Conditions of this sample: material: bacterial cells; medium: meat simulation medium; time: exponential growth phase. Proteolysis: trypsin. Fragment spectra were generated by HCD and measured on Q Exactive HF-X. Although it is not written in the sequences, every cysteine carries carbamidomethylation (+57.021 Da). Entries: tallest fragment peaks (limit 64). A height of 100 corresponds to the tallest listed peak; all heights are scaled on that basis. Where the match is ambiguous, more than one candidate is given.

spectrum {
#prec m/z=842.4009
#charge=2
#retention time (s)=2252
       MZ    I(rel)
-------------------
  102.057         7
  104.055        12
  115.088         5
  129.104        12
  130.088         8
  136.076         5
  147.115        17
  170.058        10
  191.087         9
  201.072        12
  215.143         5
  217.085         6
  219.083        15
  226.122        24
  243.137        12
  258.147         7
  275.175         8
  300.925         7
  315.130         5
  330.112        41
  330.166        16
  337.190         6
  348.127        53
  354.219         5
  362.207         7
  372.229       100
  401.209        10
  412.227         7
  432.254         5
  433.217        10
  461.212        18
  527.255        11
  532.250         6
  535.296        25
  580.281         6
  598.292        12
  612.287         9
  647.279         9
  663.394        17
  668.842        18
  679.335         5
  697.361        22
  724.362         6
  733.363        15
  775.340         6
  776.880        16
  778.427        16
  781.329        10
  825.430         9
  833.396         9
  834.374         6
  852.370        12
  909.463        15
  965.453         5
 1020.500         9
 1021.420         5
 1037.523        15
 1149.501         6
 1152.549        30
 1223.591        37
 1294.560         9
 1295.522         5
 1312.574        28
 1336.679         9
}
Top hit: MSELADQMDKYPQK 99%
Molecular formula: C71H114N18O25S2
Monoisotopic mass: 1682.7644 Da
Precursor mass error: +13.6 ppm
Matched intensity: 75%
Backbone bonds with an ion: 13 of 13
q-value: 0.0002
Observed mass: 1682.787 Da
Peak labels:
ion	m/z
imm E	102.06
imm M	104.06
y(1)-H2O	129.10
y(1)-NH3	130.09
imm Y	136.08
y(1)	147.12
a(2)	191.09
b(2)-H2O	201.07
internal EL-CO	215.14
internal SE	217.09
b(2)	219.08
internal PQ	226.12
internal EL	243.14
y(2)-NH3	258.15
y(2)	275.18
b(3)	348.13
y(3)-H2O	354.22
y(3)	372.23
internal SELA	401.21
a(4)	433.22
b(4)	461.21
b(5)	532.25
y(4)	535.30
b(6)	647.28
y(5)	663.39
y(11) 2+	668.84
y(12)-H2O 2+	724.36
y(12) 2+	733.36
b(7)	775.34
y(13) 2+	776.88
y(6)	778.43
prec-H2O 2+	833.40
y(7)	909.46
y(8)-NH3	1020.50
b(9)	1021.42
y(8)	1037.52
b(10)	1149.50
y(9)	1152.55
y(10)	1223.59
b(11)-H2O	1294.56
b(11)	1312.57
y(11)	1336.68